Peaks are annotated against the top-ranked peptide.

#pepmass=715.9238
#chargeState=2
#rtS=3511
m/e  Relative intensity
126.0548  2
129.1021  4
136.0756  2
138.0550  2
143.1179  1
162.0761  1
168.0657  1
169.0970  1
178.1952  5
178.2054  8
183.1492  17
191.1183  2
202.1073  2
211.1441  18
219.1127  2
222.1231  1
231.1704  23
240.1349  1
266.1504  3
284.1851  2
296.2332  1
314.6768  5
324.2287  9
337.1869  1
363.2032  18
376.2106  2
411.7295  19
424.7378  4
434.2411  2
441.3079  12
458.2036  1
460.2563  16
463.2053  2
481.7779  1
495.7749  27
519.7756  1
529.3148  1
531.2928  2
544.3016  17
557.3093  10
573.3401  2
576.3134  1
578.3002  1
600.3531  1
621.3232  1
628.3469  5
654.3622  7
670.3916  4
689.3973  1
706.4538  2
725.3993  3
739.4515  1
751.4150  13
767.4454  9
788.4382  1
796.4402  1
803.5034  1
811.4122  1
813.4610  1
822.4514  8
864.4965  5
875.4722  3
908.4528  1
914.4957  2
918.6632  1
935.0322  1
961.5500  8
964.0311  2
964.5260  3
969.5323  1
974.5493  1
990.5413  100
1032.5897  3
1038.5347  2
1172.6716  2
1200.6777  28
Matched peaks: b_11+ 990.5413, b_13+ 1200.6777, y_2+ 231.1704, int. PAPP 363.2032, int. PAPPP 460.2563, y_4+ 441.3079, int. PAPPPP 557.3093, int. PII 324.2287, b_9+ 822.4514, b_7+ 628.3469, int. PAP 266.1504, b_8+ 725.3993, b_5+ 434.2411, int. PPPAPI 573.3401, b_6+ 531.2928, y_7+ 706.4538, b_2+ 169.0970, b_4+ 337.1869, b_3+ 240.1349, b_3-H2O+ 222.1231, a_7+ 600.3531, y_8+ 803.5034
Proposed peptides:
  APAPPPPPPPAPIIV [very likely, 95%]
Formula: C71H111N15O16 | Theoretical neutral mass: 1429.8333 Da | Matched intensity: 52% | Protein's organism: Physcomitrium patens

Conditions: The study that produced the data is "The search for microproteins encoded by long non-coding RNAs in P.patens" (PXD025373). Sample organism: Physcomitrium patens. The sample: material: gametophore; extract: endogenous peptides. Proteolytic digestion was not part of the sample preparation. The mass spectrometer used was Q Exactive HF, with HCD as the fragmentation method.